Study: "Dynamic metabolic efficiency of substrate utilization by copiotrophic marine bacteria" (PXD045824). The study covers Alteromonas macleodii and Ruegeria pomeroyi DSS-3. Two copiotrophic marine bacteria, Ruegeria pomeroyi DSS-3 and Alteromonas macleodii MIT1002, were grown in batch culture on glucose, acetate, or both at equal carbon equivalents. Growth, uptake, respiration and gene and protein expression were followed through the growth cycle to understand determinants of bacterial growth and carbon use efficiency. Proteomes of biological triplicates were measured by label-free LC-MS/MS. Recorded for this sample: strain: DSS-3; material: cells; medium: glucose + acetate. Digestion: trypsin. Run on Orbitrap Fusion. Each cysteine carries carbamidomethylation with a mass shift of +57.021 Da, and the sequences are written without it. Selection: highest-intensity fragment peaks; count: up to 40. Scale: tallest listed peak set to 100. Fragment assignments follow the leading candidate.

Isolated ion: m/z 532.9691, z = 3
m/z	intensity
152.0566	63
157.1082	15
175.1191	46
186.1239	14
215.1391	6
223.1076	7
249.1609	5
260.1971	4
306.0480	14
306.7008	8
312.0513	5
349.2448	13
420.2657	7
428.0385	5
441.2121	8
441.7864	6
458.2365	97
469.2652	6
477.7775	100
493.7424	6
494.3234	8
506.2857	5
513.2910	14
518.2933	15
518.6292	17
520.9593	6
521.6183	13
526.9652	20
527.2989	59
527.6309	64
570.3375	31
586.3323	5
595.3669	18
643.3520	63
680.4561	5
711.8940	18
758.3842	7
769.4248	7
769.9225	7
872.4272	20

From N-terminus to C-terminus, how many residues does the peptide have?
It has 14 residues.

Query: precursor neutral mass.
The m/z less the proton mass (1.00728), all multiplied by 3, is 1595.885 Da.

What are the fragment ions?
175.1191 -> y1; 458.2365 -> y4; 586.3323 -> y5; 643.3520 -> y6; 758.3842 -> y7; 872.4272 -> y8; 157.1082 -> b2^2+; 306.7008 -> b5^2+; 420.2657 -> b7^2+; 477.7775 -> b8^2+; 506.2857 -> b9^2+; 570.3375 -> b10^2+; 711.8940 -> b13^2+; 441.2121 -> y4-NH3; 494.3234 -> b4-NH3; 595.3669 -> b5-NH3; 469.2652 -> b8-NH3^2+; 526.9652 -> parent-H2O^3+; 527.2989 -> parent-NH3^3+; 186.1239 -> int. GK; 215.1391 -> int. TI; 527.6309 -> parent-NH3^3+ M+1

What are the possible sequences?
RRVVTINDGKPGER
Probability: 99%
Alternative assignments: none close

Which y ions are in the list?
y1, y4, y5, y6, y7 and y8.

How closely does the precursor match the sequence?
With a calculated m/z of 532.9691, the error comes to -0.1 ppm.

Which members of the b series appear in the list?
b2, b5, b7, b8, b9, b10 and b13.